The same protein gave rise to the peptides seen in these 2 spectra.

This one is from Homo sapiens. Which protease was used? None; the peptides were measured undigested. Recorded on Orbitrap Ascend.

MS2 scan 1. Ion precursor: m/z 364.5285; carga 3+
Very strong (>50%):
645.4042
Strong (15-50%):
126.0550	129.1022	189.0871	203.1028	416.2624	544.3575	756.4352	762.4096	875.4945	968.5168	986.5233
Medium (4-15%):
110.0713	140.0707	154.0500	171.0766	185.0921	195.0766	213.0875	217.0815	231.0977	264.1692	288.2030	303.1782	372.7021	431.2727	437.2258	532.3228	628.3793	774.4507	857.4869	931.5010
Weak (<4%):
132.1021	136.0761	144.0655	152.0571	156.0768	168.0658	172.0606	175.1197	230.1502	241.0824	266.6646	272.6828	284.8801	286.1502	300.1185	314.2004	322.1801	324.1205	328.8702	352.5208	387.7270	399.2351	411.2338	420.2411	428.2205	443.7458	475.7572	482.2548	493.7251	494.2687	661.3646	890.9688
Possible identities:
1) SETETKQRL, 99%
What each peak is:
m/z 645.4042: y5
m/z 875.4945: y7
m/z 416.2624: y3
m/z 189.0871: a2
m/z 544.3575: y4
m/z 203.1028: int. ET-CO
m/z 986.5233: y8-H2O
m/z 756.4352: y6-H2O
m/z 774.4507: y6
m/z 857.4869: y7-H2O
m/z 231.0977: int. ET
m/z 217.0815: b2
m/z 213.0875: int. ET-H2O
m/z 288.2030: y2
m/z 628.3793: y5-NH3
m/z 264.1692: y4-NH3++
m/z 230.1502: int. TK
m/z 314.2004: y5-H2O++
m/z 272.6828: y4++
m/z 132.1021: y1
m/z 399.2351: y3-NH3
m/z 387.7270: y6++
m/z 300.1185: b3-H2O

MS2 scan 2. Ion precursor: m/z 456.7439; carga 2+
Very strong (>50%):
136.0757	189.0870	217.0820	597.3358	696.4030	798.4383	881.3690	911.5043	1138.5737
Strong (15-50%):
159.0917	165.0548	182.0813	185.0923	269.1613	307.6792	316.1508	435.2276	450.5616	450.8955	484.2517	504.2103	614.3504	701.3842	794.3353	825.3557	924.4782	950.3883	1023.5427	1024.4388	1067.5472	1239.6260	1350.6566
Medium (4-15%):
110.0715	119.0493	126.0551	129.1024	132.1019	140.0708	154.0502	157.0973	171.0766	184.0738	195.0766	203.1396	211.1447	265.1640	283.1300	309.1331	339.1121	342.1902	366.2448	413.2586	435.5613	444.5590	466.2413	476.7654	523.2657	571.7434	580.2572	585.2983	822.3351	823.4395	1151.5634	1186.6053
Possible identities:
1) SEVISQHL, 99%
What each peak is:
m/z 217.0820: b2
m/z 189.0870: a2
m/z 597.3358: y5
m/z 696.4030: y6
m/z 484.2517: y4
m/z 269.1613: y2
m/z 316.1508: b3
m/z 132.1019: y1
m/z 110.0715: imm. H
m/z 466.2413: y4-H2O

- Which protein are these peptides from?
  Nucleoprotein TPR (TPR, P12270).